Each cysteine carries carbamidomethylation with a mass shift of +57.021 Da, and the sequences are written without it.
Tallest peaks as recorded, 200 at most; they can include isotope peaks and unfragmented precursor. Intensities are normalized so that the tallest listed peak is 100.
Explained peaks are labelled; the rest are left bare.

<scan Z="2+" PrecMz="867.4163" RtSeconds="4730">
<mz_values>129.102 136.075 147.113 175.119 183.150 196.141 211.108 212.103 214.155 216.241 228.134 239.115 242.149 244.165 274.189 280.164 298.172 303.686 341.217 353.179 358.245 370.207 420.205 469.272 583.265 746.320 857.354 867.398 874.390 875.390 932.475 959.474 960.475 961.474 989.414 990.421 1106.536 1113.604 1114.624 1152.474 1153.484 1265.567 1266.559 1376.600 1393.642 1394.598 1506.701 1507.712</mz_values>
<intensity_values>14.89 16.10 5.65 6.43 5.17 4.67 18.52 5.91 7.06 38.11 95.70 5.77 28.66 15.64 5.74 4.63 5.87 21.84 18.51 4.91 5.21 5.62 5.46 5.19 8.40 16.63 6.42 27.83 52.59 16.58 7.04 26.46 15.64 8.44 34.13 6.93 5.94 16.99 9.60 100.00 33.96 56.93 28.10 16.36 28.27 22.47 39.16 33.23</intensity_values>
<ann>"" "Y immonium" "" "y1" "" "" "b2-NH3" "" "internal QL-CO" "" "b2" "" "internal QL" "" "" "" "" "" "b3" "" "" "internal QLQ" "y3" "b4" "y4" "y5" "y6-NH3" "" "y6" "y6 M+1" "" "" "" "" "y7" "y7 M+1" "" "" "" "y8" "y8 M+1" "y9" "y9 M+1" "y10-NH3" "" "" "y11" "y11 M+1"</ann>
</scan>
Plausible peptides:
  VQLQIYDQYYNMR, 0.99
PTMs: none
Elemental formula: C78H116N20O23S
Neutral mass: 1732.818 Da
Stretches of unproven order: V1-Q2, N11-M12

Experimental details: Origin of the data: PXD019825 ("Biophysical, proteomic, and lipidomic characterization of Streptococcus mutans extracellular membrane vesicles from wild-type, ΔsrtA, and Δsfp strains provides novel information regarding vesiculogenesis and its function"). Species: Streptococcus mutans serotype C. enzyme=trypsin. Data were collected on Q Exactive HF.